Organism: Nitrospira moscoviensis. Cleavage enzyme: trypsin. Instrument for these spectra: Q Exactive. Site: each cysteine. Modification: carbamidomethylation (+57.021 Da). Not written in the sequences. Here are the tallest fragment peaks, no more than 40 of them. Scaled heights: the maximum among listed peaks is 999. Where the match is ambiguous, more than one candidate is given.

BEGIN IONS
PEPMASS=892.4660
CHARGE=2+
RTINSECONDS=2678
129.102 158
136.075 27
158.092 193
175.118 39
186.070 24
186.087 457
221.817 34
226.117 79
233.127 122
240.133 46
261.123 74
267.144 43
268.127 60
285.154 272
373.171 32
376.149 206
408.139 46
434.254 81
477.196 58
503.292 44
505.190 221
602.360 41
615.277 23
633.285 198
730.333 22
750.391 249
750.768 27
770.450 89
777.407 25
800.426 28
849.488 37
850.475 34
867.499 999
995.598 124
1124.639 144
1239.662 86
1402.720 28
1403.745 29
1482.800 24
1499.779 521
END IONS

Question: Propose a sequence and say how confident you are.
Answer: {"NAVPYDEKPPAVASGIR": 0.99}

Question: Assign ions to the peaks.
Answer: 136.08: immonium Y | 158.09: a2 | 175.12: y1 | 186.09: b2 | 233.13: internal PY-CO | 261.12: internal PY | 267.14: b3-H2O | 268.13: b3-NH3 | 285.15: b3 | 373.17: internal DEK | 376.15: internal PYD | 408.14: internal YDE | 434.25: y9++ | 503.29: y5 | 505.19: internal PYDE | 602.36: y6 | 633.29: internal PYDEK | 730.33: internal PYDEKP | 750.39: y14++ | 770.45: y8 | 849.49: y9-H2O | 850.48: y9-NH3 | 867.50: y9 | 995.60: y10 | 1124.64: y11 | 1239.66: y12 | 1402.72: y13 | 1499.78: y14

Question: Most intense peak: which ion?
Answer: Assignment for m/z 867.499: y9, i.e. the last 9 residues (PPAVASGIR), charge 1+.

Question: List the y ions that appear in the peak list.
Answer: y1, y5, y6, y8, y9, y10, y11, y12, y13 and y14.

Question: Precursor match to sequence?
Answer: Since the calculated m/z is 892.4705, the error works out to -5.0 ppm.